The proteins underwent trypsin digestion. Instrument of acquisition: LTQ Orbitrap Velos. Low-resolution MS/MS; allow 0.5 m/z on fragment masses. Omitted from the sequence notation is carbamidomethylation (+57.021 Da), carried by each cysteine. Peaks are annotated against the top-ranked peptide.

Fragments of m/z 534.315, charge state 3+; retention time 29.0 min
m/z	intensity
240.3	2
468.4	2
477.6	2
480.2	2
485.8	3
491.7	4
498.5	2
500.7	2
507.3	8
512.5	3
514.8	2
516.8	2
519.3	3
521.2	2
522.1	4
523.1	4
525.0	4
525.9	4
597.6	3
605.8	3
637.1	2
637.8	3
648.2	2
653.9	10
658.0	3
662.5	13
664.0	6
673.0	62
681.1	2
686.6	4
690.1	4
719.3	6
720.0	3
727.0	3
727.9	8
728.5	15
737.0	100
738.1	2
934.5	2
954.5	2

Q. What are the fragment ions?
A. 519.3 [y_4], 673.0 [y_11 2+], 737.0 [y_12 2+ +K], 477.6 [b_8 2+], 605.8 [b_10 2+ +EQ], 662.5 [b_11 2+ +L]

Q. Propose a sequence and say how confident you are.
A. KKAVQRLEEQLMK [99%]

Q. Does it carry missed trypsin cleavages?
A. Yes, 3; the enzyme did not cut after K1, K2 and R6.

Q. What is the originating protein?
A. DNA topoisomerase 1 (TOP1, P11387), residues 688 to 700.

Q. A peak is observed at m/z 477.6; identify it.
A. The peak at m/z 477.6 comes from b_8 2+, that is, the first 8 residues (KKAVQRLE), charge 2+.